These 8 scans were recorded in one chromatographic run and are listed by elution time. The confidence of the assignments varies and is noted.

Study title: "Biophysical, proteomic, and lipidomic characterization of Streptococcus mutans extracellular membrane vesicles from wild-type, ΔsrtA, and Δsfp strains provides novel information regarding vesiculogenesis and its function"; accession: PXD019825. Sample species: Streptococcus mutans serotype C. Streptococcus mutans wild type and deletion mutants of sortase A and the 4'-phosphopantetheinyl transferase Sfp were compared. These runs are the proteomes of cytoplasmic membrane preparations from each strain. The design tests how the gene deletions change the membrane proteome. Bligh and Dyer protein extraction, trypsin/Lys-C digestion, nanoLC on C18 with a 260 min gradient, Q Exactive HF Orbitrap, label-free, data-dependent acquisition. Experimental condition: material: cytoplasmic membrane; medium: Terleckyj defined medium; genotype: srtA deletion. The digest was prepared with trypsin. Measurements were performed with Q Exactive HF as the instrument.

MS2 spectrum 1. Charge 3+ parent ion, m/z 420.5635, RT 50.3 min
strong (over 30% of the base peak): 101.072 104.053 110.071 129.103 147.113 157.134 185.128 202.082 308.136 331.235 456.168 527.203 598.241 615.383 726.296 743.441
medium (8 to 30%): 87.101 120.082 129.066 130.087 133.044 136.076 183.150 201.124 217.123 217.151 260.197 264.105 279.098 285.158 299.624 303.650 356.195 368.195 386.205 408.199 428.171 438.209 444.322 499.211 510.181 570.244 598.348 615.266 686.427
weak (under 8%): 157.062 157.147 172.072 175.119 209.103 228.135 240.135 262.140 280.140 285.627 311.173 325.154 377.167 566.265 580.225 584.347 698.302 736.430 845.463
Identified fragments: 147.113 is y1 +K; 260.197 is y2 +L; 331.235 is y3 +A; 444.322 is y4 +I; 615.383 is y6 +GN; 686.427 is y7 +A; 743.441 is y8 +G; 185.128 is b2 +AL; 386.205 is b4 +SN; 129.103 is y1-H2O; 130.087 is y1-NH3; 368.195 is b4-H2O; 157.134 is a2; 285.158 is internal GNI; 356.195 is internal AGNI; 104.053 is immonium M
Peptide matches:
1. ALSNMGAGNIALK, probability 99%
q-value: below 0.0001
Measured neutral mass: 1258.669 Da
Residues the ladder does not order: A1-L2, S3-N4, G8-N9

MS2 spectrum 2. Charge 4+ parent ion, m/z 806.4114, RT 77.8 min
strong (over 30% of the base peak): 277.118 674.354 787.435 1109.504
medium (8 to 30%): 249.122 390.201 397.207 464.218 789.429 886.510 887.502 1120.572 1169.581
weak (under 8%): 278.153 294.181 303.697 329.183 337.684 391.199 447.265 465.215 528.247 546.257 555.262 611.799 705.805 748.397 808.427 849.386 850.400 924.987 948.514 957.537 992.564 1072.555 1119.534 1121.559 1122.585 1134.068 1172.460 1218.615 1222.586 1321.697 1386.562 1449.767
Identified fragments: 337.684 is y6++; 787.435 is y7 +I; 674.354 is b6; 1218.615 is b22++
Peptide matches:
1. M(ox)IVLNSPSNPTGM(ox)IYSKKELEAIGNWAVK, probability 60%
Measured neutral mass: 3221.616 Da
Likely interfering peptide: LSQVKDHLAQTVEKAEASTNDAVIPLGEMK, 4+, precursor 806.42. Ions: 278.153 is y2; 329.183 is b3; 464.218 is y4; 808.427 is b7; 886.510 is y8; 1449.767 is b13

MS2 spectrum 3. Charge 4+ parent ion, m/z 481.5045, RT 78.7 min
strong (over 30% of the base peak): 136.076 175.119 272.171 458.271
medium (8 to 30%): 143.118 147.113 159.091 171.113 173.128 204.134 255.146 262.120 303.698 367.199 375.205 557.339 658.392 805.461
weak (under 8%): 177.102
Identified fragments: 175.119 is y1 +R; 272.171 is y2 +P; 458.271 is y4 +SV; 557.339 is y5 +V; 658.392 is y6 +T; 805.461 is y7 +F; 171.113 is b2 +LG; 375.205 is b4 +FG; 255.146 is y2-NH3; 143.118 is a2; 262.120 is internal GFG
Peptide matches:
1. LGFGLSGNDEKFTVSVPR, probability 90%
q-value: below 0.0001
Measured neutral mass: 1921.989 Da
Residues the ladder does not order: L1-G2, F3-G4, L5-K11, S15-V16

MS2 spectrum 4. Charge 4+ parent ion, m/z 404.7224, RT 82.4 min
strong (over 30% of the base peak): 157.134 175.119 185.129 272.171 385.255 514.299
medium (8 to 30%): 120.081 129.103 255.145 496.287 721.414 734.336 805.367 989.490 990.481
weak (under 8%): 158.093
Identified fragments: 175.119 is y1 +R; 272.171 is y2 +P; 385.255 is y3 +L; 514.299 is y4 +E; 185.129 is b2 +LA; 989.490 is b9; 158.093 is y1-NH3; 255.145 is y2-NH3; 496.287 is y4-H2O; 157.134 is a2; 120.081 is immonium F
Peptide matches:
1. LAAFDKIDDLELPR, probability 90%
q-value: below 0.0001
Measured neutral mass: 1614.860 Da
Residues the ladder does not order: L1-A2, A3-D9

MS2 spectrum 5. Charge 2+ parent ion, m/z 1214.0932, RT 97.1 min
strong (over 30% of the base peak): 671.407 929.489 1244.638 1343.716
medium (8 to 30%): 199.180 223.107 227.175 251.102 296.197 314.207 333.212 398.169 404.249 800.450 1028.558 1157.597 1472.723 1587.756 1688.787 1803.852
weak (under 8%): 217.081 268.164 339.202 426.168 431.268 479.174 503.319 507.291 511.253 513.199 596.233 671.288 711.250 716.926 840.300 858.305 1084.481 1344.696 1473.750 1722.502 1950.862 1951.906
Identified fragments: 333.212 is y3 +SVK; 404.249 is y4 +A; 503.319 is y5 +V; 671.407 is y7 +PA; 800.450 is y8 +E; 929.489 is y9 +E; 1028.558 is y10 +V; 1157.597 is y11 +E; 1244.638 is y12 +S; 1343.716 is y13 +V; 1587.756 is y15 +DE; 1803.852 is y17 +DT; 227.175 is b2 +II; 314.207 is b3 +S; 1084.481 is b9; 296.197 is b3-H2O; 199.180 is a2; 217.081 is internal DT; 223.107 is internal SY-CO; 251.102 is internal SY; 268.164 is internal PAV; 339.202 is internal PAVA; 398.169 is internal SYF; 426.168 is internal YFD; 479.174 is internal FDTD; 511.253 is internal ISYF; 513.199 is internal SYFD
Peptide matches:
1. IISYFDTDEVSEVEEPAVASVK, probability 99%
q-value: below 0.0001
Measured neutral mass: 2426.172 Da
Residues the ladder does not order: Y4-F5, D6-T7, D8-E9, P16-A17, S20-K22

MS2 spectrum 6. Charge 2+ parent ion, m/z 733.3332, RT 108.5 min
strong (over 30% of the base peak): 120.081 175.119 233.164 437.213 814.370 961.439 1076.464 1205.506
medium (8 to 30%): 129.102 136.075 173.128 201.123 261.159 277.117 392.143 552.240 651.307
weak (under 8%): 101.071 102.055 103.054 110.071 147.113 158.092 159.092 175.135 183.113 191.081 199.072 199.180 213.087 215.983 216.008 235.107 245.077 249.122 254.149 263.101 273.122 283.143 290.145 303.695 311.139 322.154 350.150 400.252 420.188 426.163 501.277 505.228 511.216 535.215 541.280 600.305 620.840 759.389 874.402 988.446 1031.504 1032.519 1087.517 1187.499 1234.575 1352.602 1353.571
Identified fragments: 175.119 is y1 +R; 290.145 is y2 +D; 437.213 is y3 +F; 552.240 is y4 +D; 651.307 is y5 +V; 814.370 is y6 +Y; 961.439 is y7 +F; 1076.464 is y8 +D; 1205.506 is y9 +E; 261.159 is b2 +LF; 505.228 is b4 +ED; 158.092 is y1-NH3; 273.122 is y2-NH3; 420.188 is y3-NH3; 535.215 is y4-NH3; 1187.499 is y9-H2O; 233.164 is a2; 235.107 is internal DF-CO; 245.077 is internal ED; 249.122 is internal FE-CO; 263.101 is internal DF; 277.117 is internal FE; 283.143 is internal FY-CO; 311.139 is internal FY; 392.143 is internal FED; 426.163 is internal DFY; 102.055 is immonium E; 120.081 is immonium F; 136.075 is immonium Y
Peptide matches:
1. LFEDFYVDFDR, probability 99%
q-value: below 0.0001
Measured neutral mass: 1464.652 Da
Residues the ladder does not order: L1-F2

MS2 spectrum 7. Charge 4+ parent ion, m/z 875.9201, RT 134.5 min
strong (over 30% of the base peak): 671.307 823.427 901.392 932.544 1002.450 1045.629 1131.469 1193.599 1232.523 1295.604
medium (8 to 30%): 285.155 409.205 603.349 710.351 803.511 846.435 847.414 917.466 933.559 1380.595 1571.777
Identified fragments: 409.205 is y3 +FDK; 671.307 is y5 +FD; 901.392 is y7 +TE; 1002.450 is y8 +T; 1131.469 is y9 +E; 1232.523 is y10 +T
Peptide matches:
1. VIGDTDITGTIVHFTPDPEIFTETTEFDFDK, probability 60%
Measured neutral mass: 3499.651 Da

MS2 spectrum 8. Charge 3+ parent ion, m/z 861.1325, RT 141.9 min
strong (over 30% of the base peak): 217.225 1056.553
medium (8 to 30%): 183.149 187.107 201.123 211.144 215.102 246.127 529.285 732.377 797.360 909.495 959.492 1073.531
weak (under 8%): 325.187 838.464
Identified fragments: 732.377 is y6; 959.492 is y9 +GAV; 1056.553 is y10 +P; 215.102 is b2 +DV; 187.107 is a2; 183.149 is internal PI-CO; 211.144 is internal PI; 325.187 is internal PGAV
Peptide matches:
1. DVAPIEEVKAAIAAFPGAVLEDDIK, probability 60%
Measured neutral mass: 2580.376 Da